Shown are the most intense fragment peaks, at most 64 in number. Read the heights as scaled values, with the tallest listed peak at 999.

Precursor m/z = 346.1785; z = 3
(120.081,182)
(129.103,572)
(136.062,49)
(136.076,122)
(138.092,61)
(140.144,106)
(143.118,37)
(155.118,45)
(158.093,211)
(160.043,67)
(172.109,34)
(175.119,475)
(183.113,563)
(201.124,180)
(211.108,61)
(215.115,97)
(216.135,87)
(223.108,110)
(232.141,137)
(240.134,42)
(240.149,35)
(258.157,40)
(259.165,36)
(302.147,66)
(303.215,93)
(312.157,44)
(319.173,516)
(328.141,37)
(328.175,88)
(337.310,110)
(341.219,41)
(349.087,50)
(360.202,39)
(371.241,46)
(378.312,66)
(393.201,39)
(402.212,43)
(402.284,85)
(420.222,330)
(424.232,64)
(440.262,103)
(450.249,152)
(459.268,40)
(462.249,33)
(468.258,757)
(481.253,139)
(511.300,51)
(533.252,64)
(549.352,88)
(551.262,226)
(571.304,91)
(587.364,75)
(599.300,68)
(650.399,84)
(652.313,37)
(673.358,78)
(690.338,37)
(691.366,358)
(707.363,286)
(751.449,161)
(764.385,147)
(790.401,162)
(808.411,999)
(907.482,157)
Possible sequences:
- EVTRMTSGR (99%)
Elemental formula: C40H73N15O15S; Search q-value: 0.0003; Taxon: Homo sapiens; Precursor neutral mass: 1035.514 Da
Ion assignments:
m/z 808.411: y7
m/z 468.258: b4-18
m/z 319.173: y3
m/z 175.119: y1
m/z 420.222: y4
m/z 707.363: y6
m/z 551.262: y5
m/z 158.093: y1-17
m/z 201.124: a2
m/z 790.401: y7-18
m/z 907.482: y8
m/z 232.141: y2
m/z 215.115: y2-17
m/z 599.300: b5-18
m/z 302.147: y3-17
m/z 533.252: y5-18
m/z 211.108: b2-18
m/z 312.157: b3-18
m/z 402.212: y4-18
m/z 258.157: int. TR
m/z 690.338: y6-17

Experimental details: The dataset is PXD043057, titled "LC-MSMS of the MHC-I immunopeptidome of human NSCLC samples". Material from Homo sapiens was analysed. Recorded for this sample: material: lung tumor tissue; clinical group: non-small cell lung carcinoma; extract: MHC class I immunoprecipitation (W6/32), eluted peptides. There was no protease digestion in this experiment. These spectra were measured on orbitrap.